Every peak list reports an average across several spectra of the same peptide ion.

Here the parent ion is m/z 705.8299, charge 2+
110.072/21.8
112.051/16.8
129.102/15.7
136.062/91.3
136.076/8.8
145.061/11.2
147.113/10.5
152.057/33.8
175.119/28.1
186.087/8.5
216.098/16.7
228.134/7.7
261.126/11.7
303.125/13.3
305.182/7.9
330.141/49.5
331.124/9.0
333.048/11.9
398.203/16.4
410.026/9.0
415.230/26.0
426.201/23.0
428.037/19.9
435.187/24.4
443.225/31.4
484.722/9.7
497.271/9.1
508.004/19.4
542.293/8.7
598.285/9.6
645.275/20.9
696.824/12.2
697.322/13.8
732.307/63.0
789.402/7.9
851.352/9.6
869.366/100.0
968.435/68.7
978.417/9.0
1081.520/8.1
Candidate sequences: {"SGANIVHSGY[Phospho]GLR": "confident"}
Mods: phosphorylation on Y10
Calculated mass: 1409.6453 Da
Explained intensity: 65%
Bond coverage: 8 of 12
Order not shown by the fragments: S1-G2, G9-L12
Peak annotations: immonium H (110.07) | immonium Y (136.08) | b2 (145.06) | y1 (175.12) | AN internal (186.09) | b3 (216.10) | NI internal (228.13) | b4 (330.14) | a5 (415.23) | b5-NH3 (426.20) | y7 2+ (435.19) | b5 (443.23) | y8 2+ (484.72) | b6 (542.29) | y10 2+ (598.29) | y5 (645.28) | precursor-H2O 2+ (696.82) | precursor-NH3 2+ (697.32) | y6 (732.31) | y7-H2O (851.35) | y7 (869.37) | y8 (968.44) | y9 (1081.52)

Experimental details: Sample origin: Escherichia coli. Fragmentation by HCD.